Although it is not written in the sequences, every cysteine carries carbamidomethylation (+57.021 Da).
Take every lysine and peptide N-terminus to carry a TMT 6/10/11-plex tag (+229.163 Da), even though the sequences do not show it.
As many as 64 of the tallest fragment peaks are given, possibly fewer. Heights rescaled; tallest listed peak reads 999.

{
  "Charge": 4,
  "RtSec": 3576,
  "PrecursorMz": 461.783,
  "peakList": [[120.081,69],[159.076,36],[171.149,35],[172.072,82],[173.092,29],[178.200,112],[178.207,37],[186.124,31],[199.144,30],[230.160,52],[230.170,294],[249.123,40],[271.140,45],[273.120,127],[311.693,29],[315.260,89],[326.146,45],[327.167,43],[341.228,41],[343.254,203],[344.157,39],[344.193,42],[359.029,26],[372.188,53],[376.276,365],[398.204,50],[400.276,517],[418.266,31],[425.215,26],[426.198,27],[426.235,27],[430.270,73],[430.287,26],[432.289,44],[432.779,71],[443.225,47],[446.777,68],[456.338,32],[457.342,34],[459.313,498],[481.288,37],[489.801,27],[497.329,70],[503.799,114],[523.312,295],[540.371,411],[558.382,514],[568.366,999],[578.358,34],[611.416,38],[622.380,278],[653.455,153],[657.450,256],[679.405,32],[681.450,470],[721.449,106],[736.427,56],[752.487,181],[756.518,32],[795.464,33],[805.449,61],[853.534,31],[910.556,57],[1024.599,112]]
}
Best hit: LGPALATGNVVVM[+15.9949]K
Estimated confidence: firm, 99%
Close rivals: none found
Formula: C77[13C]8H148N18[15N]2O22S
Theoretical neutral mass: 1843.1007 Da
Cleavages seen: 13 of 13
Order not shown by the fragments: none
Peak labels: internal-TG = 159.08; internal-VV-28 = 171.15; internal-GN = 172.07; internal-AT = 173.09; internal-VV = 199.14; tag ion = 230.17; internal-GNV = 271.14; internal-TGN = 273.12; y3(2+) = 311.69; a1 = 315.26; b1 = 343.25; internal-ATGN = 344.16; internal-TGNV = 372.19; y1 = 376.28; b2 = 400.28; y2-64 = 459.31; b3 = 497.33; y2 = 523.31; a4 = 540.37; y3-64 = 558.38; b4 = 568.37; y3 = 622.38; a5 = 653.46; y4-64 = 657.45; b5 = 681.45; y4 = 721.45; b6 = 752.49; y5-64 = 756.52; b7 = 853.53; b8 = 910.56; b9 = 1024.60

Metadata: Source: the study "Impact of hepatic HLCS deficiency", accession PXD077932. This sample is of Mus musculus origin. Conditions of this sample: run type: fraction series; material: liver; genotype: Hlcs floxed; time: 24 h fasted; tmt mix: eGFP-injected control and iCre-injected Hlcs liver knockout; fraction: 12. Proteins were digested with trypsin. Precursors were fragmented using HCD; instrument: Orbitrap Fusion Lumos.